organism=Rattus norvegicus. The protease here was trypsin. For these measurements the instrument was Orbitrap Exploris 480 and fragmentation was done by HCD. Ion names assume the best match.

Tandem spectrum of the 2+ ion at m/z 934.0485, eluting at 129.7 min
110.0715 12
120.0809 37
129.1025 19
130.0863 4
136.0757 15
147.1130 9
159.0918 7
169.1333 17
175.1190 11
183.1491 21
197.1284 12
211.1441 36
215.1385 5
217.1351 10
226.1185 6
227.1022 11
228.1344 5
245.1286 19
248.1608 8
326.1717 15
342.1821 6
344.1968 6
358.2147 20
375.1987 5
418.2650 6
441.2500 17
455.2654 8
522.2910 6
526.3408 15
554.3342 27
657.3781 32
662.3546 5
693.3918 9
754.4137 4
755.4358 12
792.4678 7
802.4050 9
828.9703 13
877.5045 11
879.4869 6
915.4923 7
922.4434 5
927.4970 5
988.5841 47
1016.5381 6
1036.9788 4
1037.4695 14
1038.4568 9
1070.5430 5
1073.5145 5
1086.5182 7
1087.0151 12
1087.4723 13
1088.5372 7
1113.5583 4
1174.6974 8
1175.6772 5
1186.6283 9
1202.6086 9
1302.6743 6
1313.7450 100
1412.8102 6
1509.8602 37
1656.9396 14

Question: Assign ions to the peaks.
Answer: 120.0809 -> imm F | 129.1025 -> y1-H2O+ | 130.0863 -> y1-NH3+ | 147.1130 -> y1+ | 169.1333 -> internal PV-CO | 183.1491 -> a2+ | 197.1284 -> internal PV | 211.1441 -> b2+ | 215.1385 -> internal LT | 217.1351 -> internal PF-CO | 227.1022 -> internal PE | 245.1286 -> internal PF | 248.1608 -> y2+ | 326.1717 -> internal VPE | 342.1821 -> internal PFP | 344.1968 -> internal FPV | 358.2147 -> b3+ | 418.2650 -> y4+ | 441.2500 -> internal PFPV | 455.2654 -> b4+ | 522.2910 -> internal PVPEV | 526.3408 -> a5+ | 554.3342 -> b5+ | 657.3781 -> y12++ | 693.3918 -> y6+ | 755.4358 -> y14++ | 792.4678 -> y7+ | 828.9703 -> y15++ | 877.5045 -> y16++ | 879.4869 -> b8+ | 988.5841 -> y9+ | 1174.6974 -> b11+ | 1313.7450 -> y12+ | 1412.8102 -> y13+ | 1509.8602 -> y14+ | 1656.9396 -> y15+

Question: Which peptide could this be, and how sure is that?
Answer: IPFPVPEVPVVFQGLTK
Estimated probability: 99%

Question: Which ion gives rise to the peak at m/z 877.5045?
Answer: m/z 877.5045 represents y16++, namely the last 16 residues (PFPVPEVPVVFQGLTK), charge 2+.